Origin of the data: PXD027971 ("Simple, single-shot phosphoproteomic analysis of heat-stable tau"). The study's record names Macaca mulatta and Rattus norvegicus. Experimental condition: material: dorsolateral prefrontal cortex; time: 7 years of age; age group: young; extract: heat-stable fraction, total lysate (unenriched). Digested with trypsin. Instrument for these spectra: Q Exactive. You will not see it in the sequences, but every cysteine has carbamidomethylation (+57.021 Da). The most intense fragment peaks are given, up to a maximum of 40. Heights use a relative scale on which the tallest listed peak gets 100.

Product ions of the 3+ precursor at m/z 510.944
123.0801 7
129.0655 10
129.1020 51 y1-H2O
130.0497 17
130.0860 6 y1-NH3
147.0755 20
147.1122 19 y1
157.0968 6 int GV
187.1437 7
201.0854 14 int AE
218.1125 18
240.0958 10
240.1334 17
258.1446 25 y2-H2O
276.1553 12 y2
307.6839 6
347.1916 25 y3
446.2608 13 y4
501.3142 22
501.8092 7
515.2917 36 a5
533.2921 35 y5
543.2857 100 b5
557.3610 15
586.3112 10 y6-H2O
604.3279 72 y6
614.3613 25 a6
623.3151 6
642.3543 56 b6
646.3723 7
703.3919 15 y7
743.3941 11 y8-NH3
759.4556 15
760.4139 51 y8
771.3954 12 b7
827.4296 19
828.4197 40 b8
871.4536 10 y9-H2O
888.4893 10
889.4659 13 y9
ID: TREGVVQ[Deamidated]GVASVAEK, near certain, 98%
Intensity explained: 76% | Bonds covered: 10 of 14 | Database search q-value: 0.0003 | Measured neutral mass: 1529.810 Da | Order not fixed by the main ion series: T1-V5